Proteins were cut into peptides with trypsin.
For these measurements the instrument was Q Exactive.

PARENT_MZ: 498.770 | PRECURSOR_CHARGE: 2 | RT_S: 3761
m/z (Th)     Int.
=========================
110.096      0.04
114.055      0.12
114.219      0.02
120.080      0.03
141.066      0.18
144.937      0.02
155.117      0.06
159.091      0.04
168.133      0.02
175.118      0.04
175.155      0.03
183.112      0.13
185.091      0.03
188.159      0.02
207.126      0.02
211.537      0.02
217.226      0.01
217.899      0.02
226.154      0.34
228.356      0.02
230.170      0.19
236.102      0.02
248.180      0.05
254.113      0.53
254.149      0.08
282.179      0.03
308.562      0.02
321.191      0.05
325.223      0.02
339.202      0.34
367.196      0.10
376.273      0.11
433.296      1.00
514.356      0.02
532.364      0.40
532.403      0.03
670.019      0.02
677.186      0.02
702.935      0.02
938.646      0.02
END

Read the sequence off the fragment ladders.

A precursor at m/z 498.770 with charge 2+ means a neutral mass of 995.525 Da.

y series, read from the C-terminus, starting from water plus a proton (19.018):
y1 376.273: +357.255 = K(+229.16)
y2 433.296: +57.023 = G
y3 532.364: +99.068 = V
Gap from the last y ion to MH+: 464.17 = a gap, left open

With a proton (1.007) as the starting point, the b ladder from the N-terminus reads:
b1 114.055: +113.048 = A with the terminal +42.01
b2 185.091: +71.036 = A

Across the two ladders, b 185.091 to the complement of y 532.364: 280.08 = a gap, left open

Sequence with mass gaps: [+42.0106]-AA[280.08]VGK[+229.1629].

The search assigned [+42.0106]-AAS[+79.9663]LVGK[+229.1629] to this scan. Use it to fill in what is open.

- S[+79.9663]L: calculated 280.082, observed 280.08
Total: 995.526 Da calculated, 995.525 Da from the precursor.

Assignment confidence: confident, 99%
Identified fragments: 114.055 (b1+), 185.091 (b2+), 230.170 (whole tag), 254.113 (b3-H3PO4+), 367.196 (b4-H3PO4+), 376.273 (y1+), 433.296 (y2+), 514.356 (y3-H2O+), 532.364 (y3+)